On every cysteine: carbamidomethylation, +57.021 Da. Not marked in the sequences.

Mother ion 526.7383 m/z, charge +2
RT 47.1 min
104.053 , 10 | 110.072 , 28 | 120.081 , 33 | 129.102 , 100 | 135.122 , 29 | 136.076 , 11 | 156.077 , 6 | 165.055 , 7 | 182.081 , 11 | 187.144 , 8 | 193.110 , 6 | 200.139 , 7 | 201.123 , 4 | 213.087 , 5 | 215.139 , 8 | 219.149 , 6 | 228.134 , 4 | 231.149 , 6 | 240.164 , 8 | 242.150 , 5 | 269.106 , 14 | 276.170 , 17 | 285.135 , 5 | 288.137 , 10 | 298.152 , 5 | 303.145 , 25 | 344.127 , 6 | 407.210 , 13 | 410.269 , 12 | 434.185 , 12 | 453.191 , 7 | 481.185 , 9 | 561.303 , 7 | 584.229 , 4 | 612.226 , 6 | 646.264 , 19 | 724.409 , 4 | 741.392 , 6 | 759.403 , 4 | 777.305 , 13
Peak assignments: 303.145 is y2 | 434.185 is y3 | 646.264 is y5 | 777.305 is y6 | 276.170 is b2 | 407.210 is b3 | 285.135 is y2-H2O | 344.127 is int MPD | 481.185 is int PDMH | 104.053 is imm(M) | 110.072 is imm(H) | 120.081 is imm(F)
Best candidate: FKMPDMHF, 0.90
PTMs: none; Calculated monoisotopic mass: 1051.4619 Da; Explained intensity: 38%; Bonds covered: 4 of 7; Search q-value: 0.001; Protein: AHNAK nucleoprotein (Ahnak, E9Q616); Termini: one end was not made by the enzyme; Residues whose order the peaks leave open: F1-K2, P4-D5, H7-F8

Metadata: Sample organism: Mus musculus. The proteins were cleaved with trypsin. Which fragmentation method? HCD.